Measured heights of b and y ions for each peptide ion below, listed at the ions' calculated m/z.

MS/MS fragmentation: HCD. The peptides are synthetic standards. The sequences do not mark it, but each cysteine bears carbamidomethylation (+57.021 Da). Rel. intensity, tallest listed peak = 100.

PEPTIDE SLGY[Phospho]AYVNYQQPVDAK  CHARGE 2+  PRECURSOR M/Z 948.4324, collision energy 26
529.2980 | 100 y5
1062.5215 | 96 y9
1161.5898 | 59 y10
1324.6532 | 40 y11
501.1745 | 34 b4
1395.6903 | 29 y12
572.2116 | 25 b5
657.3566 | 22 y6
735.2750 | 21 b6
834.3433 | 21 b7
333.1768 | 20 y3
785.4152 | 18 y7
218.1499 | 15 y2
1367.5668 | 15 b11
1111.4496 | 14 b9
848.3743 | 11 y14++
147.1128 | 9 y1
1239.5082 | 8 b10
258.1448 | 7 b3
201.1234 | 3 b2
1695.7415 | 3 y14

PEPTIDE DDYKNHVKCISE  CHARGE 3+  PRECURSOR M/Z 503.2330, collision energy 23
680.8193 | 100 b11++
148.0604 | 91 y1
637.3033 | 73 b10++
235.0925 | 51 y2
639.3190 | 36 y10++
636.3021 | 33 y5
436.6985 | 28 b7++
387.1643 | 23 b6++
231.0612 | 17 b2
773.3213 | 13 b6
557.7873 | 11 y9++
580.7613 | 11 b9++
735.3705 | 10 y6
493.7398 | 8 y8++
696.8325 | 4 y11++
368.1889 | 3 y6++
872.3897 | 3 b7
500.7460 | 2 b8++
508.2072 | 2 y4
1000.4847 | 2 b8
394.1245 | 1 b3

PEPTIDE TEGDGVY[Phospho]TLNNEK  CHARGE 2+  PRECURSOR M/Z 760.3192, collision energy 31
961.4026 | 100 y7
231.0975 | 51 b2
1117.4926 | 41 y9
1289.5409 | 39 y11
718.3730 | 32 y6
504.2412 | 27 y4
390.1983 | 16 y3
617.3253 | 15 y5
559.2358 | 14 b6
1060.4711 | 12 y8
288.1190 | 11 b3
403.1460 | 11 b4
1232.5195 | 10 y10
530.7392 | 9 y8++
147.1128 | 7 y1
276.1554 | 6 y2
460.1674 | 4 b5
645.2741 | 3 y11++
616.7634 | 1 y10++
802.2655 | 1 b7

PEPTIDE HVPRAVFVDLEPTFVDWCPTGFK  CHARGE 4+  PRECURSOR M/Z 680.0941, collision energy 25
632.3458 | 100 b11++
1010.4400 | 70 y8
680.8723 | 59 b12++
731.3961 | 54 b13++
549.3031 | 52 y5
709.3338 | 38 y6
804.9303 | 38 b14++
895.4131 | 37 y7
911.9780 | 35 b16++
567.8246 | 21 b10++
237.1346 | 20 b2
1109.5084 | 18 y9
511.2825 | 14 b9++
1263.6844 | 13 b11
448.2102 | 11 y7++
727.8423 | 11 y12++
147.1128 | 10 y1
854.4645 | 10 b15++
555.2579 | 9 y9++
1256.5769 | 8 y10
505.7237 | 6 y8++
628.7921 | 6 y10++
351.2027 | 5 y3
1134.6418 | 5 b10
536.9559 | 4 b14+++
1021.5578 | 4 b9
1085.0330 | 4 b18++
355.1705 | 3 y6++
487.9331 | 3 b13+++
1005.0176 | 3 b17++
1454.6772 | 3 y12
226.6288 | 2 y4++
275.1552 | 2 y5++
294.1812 | 2 y2
452.2504 | 2 y4
453.7690 | 2 b8++

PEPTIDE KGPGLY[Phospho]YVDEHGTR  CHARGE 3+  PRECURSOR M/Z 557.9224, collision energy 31
714.3165 | 100 y6
333.1881 | 80 y3
175.1190 | 79 y1
772.3325 | 70 y13++
859.3750 | 61 b7
235.6271 | 55 y4++
470.2470 | 53 y4
696.3116 | 49 b6
300.1484 | 47 y5++
1073.4703 | 47 b9
599.2896 | 45 y5
357.6619 | 37 y6++
695.2953 | 28 y11++
743.8218 | 27 y12++
666.7847 | 26 y10++
958.4434 | 25 b8
1219.4779 | 14 y9
976.4483 | 13 y8
1202.5129 | 11 b10
813.3849 | 10 y7

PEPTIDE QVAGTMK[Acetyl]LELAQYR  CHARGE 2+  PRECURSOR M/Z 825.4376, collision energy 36
892.4887 | 100 y7
1422.7410 | 95 y12
1062.5942 | 79 y8
779.4046 | 69 y6
228.1343 | 62 b2
650.3621 | 55 y5
1351.7039 | 53 y11
1193.6348 | 51 y9
175.1190 | 33 y1
537.2780 | 32 y4
338.1823 | 22 y2
466.2408 | 22 y3
1294.6824 | 21 y10
299.1714 | 13 b3
761.4083 | 10 y13++

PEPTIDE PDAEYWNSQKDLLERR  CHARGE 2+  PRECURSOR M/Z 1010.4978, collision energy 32
904.4579 | 100 y14++
686.4308 | 43 y5
175.1190 | 42 y1
413.1667 | 23 b4
804.4181 | 22 y12++
331.2201 | 21 y2
1334.5648 | 15 b11
284.1241 | 13 b3
576.2300 | 12 b5
213.0870 | 10 b2
722.8864 | 7 y11++
762.3093 | 6 b6
801.4577 | 5 y6
876.3522 | 4 b7
961.9714 | 4 y15++
573.3467 | 3 y4
629.8467 | 3 y10++
1144.6433 | 3 y9
1258.6863 | 3 y10
460.2627 | 2 y3
572.8253 | 2 y9++
868.9394 | 2 y13++
923.4420 | 2 b15++
929.5527 | 2 y7
963.3843 | 2 b8
1219.5378 | 2 b10
1444.7655 | 2 y11
1845.8766 | 2 b15
1057.6113 | 1 y8
1091.4429 | 1 b9
1560.7329 | 1 b13
1689.7755 | 1 b14

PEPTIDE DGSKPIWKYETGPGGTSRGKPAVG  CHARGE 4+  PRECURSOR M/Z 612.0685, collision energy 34
621.3335 | 100 y14++
570.8096 | 86 y13++
542.2989 | 74 y12++
767.3864 | 73 y16++
343.1976 | 68 y4
685.8548 | 48 y15++
686.6971 | 47 y20+++
598.3195 | 40 b6
784.3988 | 39 b7
175.1077 | 36 y2
173.0557 | 22 b2
831.4339 | 22 y17++
538.2822 | 18 b9++
912.4938 | 18 b8
554.6251 | 15 y17+++
388.1827 | 13 b4
602.8035 | 11 b10++
616.6515 | 11 y18+++
924.4736 | 11 y18++
1083.5906 | 11 y12
260.0877 | 9 b3
361.8683 | 9 y12+++
485.2354 | 9 b5
493.7725 | 8 y11++
681.8381 | 8 b12++
929.5163 | 7 y10
986.5378 | 7 y11
1140.6119 | 7 y13
654.3462 | 6 y19+++
757.7220 | 6 b22+++
758.8752 | 6 b14++
456.7505 | 5 b8++
506.2525 | 5 b14+++
528.3140 | 5 y6
653.3273 | 5 b11++
729.3954 | 5 y21+++
771.4471 | 5 y8
1029.5420 | 5 y20++
1241.6597 | 5 y14
246.1448 | 4 y3
465.2618 | 4 y10++
701.6921 | 4 b20+++
837.9097 | 4 b16++
872.4948 | 4 y9
380.8755 | 2 y13+++
511.9267 | 2 y16+++

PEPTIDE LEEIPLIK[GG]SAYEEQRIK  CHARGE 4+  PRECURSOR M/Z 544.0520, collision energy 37
1123.5742 | 100 y9
243.1339 | 93 b2
844.9702 | 79 y13++
372.1765 | 76 b3
683.3597 | 66 y10++
802.4418 | 66 y6
673.3992 | 59 y5
965.5051 | 56 y7
739.9017 | 49 y11++
544.3566 | 42 y4
1036.5422 | 40 y8
563.6492 | 38 y13+++
147.1128 | 37 y1
562.2908 | 31 y9++
485.2606 | 25 b4
582.3134 | 25 b5
1365.7122 | 24 y10
796.4437 | 22 y12++
483.2562 | 20 y7++
416.2980 | 17 y3
518.7747 | 15 y8++
260.1969 | 9 y2
493.6036 | 7 y11+++
1478.7961 | 7 y11

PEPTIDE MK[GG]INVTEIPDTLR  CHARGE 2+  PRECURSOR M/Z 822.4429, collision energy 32
944.5048 | 100 y8
1157.6161 | 100 y10
1270.7002 | 82 y11
601.3304 | 65 y5
1043.5554 | 56 b8
487.2697 | 32 b3
843.4570 | 31 y7
374.1856 | 30 b2
389.2507 | 23 y3
714.4145 | 22 y6
175.1190 | 17 y1
700.3810 | 14 b5
930.4713 | 11 b7
1140.6082 | 11 b9
756.9227 | 10 y12++

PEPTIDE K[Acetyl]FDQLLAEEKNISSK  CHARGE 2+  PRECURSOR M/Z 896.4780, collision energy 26
1005.5211 | 100 y9
1118.6052 | 86 y10
321.1768 | 49 y3
1231.6892 | 42 y11
674.3508 | 41 b5
433.2082 | 40 b3
805.4414 | 37 y7
934.4840 | 34 y8
737.8910 | 30 y13++
811.4252 | 29 y14++
318.1812 | 19 b2
561.2667 | 17 b4
1474.7748 | 17 y13
548.3038 | 14 y5
1359.7478 | 14 y12
787.4349 | 13 b6
676.3988 | 12 y6
234.1448 | 11 y2
680.3776 | 10 y12++

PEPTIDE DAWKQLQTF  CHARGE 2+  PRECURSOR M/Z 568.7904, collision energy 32
166.0863 | 100 y1
267.1339 | 78 y2
742.3882 | 39 b6
629.3042 | 28 b5
764.4301 | 28 y6
187.0713 | 17 b2
373.1506 | 17 b3
870.4468 | 17 b7
950.5094 | 11 y7
486.2509 | 6 b8++
501.2456 | 6 b4

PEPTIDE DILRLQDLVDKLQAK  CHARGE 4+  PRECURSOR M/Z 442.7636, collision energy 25
513.9788 | 100 y13+++
476.2841 | 7 y12+++
229.1183 | 6 b2
457.7871 | 6 y8++
702.4145 | 6 y6
401.2451 | 5 y7++
515.3006 | 4 y9++
739.4461 | 4 b6
351.7109 | 2 y6++
459.2926 | 2 y4
551.6735 | 2 y14+++
801.4828 | 2 y7
147.1128 | 1 y1
294.1974 | 1 y5++
370.2267 | 1 b6++
587.3875 | 1 y5